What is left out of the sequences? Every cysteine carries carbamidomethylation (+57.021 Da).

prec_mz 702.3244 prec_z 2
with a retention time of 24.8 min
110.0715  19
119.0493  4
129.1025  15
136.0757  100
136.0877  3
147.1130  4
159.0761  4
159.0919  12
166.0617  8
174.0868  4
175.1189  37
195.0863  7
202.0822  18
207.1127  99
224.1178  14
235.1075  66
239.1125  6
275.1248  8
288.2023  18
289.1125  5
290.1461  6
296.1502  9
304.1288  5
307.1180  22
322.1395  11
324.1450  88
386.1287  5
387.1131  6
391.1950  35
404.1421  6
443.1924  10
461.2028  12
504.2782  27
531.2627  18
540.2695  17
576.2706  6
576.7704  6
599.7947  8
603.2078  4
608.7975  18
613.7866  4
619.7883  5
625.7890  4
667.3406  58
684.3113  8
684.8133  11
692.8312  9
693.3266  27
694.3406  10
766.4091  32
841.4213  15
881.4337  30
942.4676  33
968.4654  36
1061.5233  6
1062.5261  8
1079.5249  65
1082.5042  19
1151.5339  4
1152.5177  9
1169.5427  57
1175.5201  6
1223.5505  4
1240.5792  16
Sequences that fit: {"YASNSDVYITDR": "99%"}
PTMs: none
Molecular formula: C60H90N16O23
Monoisotopic mass: 1402.6365 Da
Precursor mass error: -1.6 ppm
Share of listed intensity explained: 58%
Bonds covered: 11 of 11
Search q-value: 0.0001
Protein's organism: Psylliodes chrysocephalus
Precursor neutral mass: 1402.634 Da
Stretches of unproven order: none
Explained peaks:
* 136.0757 = Y immonium
* 207.1127 = a2
* 235.1075 = b2
* 667.3406 = y5
* 1169.5427 = y10
* 175.1189 = y1
* 968.4654 = y8
* 391.1950 = y3
* 766.4091 = y6
* 881.4337 = y7
* 693.3266 = precursor-H2O²⁺
* 504.2782 = y4
* 1082.5042 = y9
* 202.0822 = internal SN
* 1240.5792 = y11
* 322.1395 = b3
* 1152.5177 = y10-NH3
* 290.1461 = y2
* 404.1421 = internal SNSD
* 576.7704 = y10-H2O²⁺ iso1
* 576.2706 = y10-H2O²⁺
* 304.1288 = b3-H2O
* 289.1125 = internal SNS
* 159.0761 = internal AS
* 1223.5505 = y11-NH3
* 1151.5339 = y10-H2O
* 174.0868 = internal SN-CO

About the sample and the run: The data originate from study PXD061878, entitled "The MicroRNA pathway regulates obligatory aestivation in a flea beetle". The analysed material came from Psylliodes chrysocephalus. Recorded for this sample: material: whole body, adult females (pool of 4). The peptides come from proteins digested with trypsin. The instrument was Q Exactive, and the fragmentation method was HCD.